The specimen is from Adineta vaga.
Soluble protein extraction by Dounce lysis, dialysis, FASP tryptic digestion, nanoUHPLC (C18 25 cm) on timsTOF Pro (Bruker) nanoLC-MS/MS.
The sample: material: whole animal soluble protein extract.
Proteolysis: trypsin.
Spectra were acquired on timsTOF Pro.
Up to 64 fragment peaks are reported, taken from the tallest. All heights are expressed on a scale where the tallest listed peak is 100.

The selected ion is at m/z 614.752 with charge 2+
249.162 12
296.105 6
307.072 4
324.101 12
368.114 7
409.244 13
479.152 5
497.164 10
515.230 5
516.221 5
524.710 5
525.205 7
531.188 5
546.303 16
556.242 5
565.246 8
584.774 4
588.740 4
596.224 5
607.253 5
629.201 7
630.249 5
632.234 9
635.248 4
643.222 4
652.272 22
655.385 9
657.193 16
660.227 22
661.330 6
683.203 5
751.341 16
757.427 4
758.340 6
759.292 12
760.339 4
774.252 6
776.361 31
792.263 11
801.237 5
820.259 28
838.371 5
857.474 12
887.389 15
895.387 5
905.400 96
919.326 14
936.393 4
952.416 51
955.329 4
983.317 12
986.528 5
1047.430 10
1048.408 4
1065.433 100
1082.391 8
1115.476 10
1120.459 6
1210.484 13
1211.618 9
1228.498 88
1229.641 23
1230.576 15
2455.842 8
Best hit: YC[Carbamidomethyl]EDDHYVK
Match probability: 99%
Lower-ranked matches: none
Chemical formula: C53H73N13O19S
Matched intensity: 54%
Bond coverage: 8 of 8
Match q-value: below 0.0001
Measured neutral mass: 1227.489 Da
Residues the ladder does not order: none
Assignments:
249.162 12 ?
296.105 6 a2
307.072 4 ?
324.101 12 b2
368.114 7 ?
409.244 13 y3
479.152 5 ?
497.164 10 int(EDDH)
515.230 5 ?
516.221 5 ?
524.710 5 y8-NH3++
525.205 7 ?
531.188 5 ?
546.303 16 y4
556.242 5 ?
565.246 8 ?
584.774 4 ?
588.740 4 ?
596.224 5 ?
607.253 5 ?
629.201 7 ?
630.249 5 ?
632.234 9 ?
635.248 4 ?
643.222 4 ?
652.272 22 ?
655.385 9 ?
657.193 16 ?
660.227 22 ?
661.330 6 y5
683.203 5 b5
751.341 16 ?
757.427 4 ?
758.340 6 y6-H2O
759.292 12 ?
760.339 4 ?
774.252 6 ?
776.361 31 y6
792.263 11 a6
801.237 5 ?
820.259 28 b6
838.371 5 ?
857.474 12 ?
887.389 15 y7-H2O
895.387 5 ?
905.400 96 y7
919.326 14 ?
936.393 4 ?
952.416 51 ?
955.329 4 a7
983.317 12 b7
986.528 5 ?
1047.430 10 y8-H2O
1048.408 4 y8-NH3
1065.433 100 y8
1082.391 8 b8
1115.476 10 ?
1120.459 6 ?
1210.484 13 ?
1211.618 9 ?
1228.498 88 parent
1229.641 23 ?
1230.576 15 ?
2455.842 8 ?